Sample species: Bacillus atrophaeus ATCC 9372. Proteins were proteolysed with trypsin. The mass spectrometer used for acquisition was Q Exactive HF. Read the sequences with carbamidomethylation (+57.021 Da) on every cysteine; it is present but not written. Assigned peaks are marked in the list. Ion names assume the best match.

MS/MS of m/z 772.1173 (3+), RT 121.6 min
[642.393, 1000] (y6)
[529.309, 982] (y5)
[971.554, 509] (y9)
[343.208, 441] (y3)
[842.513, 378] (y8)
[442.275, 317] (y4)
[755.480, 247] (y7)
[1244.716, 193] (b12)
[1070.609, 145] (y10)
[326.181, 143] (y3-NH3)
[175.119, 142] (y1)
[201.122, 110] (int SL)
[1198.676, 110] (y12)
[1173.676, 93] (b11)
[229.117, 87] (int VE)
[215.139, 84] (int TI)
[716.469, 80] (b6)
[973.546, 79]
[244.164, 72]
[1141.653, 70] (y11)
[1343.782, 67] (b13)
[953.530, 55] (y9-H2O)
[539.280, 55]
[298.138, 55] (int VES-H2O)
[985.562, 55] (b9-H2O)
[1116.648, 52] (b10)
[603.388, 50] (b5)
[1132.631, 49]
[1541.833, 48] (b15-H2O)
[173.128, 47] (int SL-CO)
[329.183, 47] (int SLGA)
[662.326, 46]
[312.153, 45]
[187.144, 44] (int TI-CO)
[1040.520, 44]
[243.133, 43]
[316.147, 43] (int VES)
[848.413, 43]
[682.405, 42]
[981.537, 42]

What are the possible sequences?
LKLFTIAESLGAVESLISVPAR (0.99)

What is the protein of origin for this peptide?
Cystathionine beta-lyase (BATR1942_11340, A0ABN3ZB38), residues 314 to 335.

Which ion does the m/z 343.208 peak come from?
That's y3 at m/z 343.208, in other words the last 3 residues (PAR), charge 1+.

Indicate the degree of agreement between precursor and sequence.
Using the theoretical m/z of 772.1175, one obtains an error of -0.3 ppm.

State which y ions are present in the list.
y1, y3, y4, y5, y6, y7, y8, y9, y10, y11 and y12.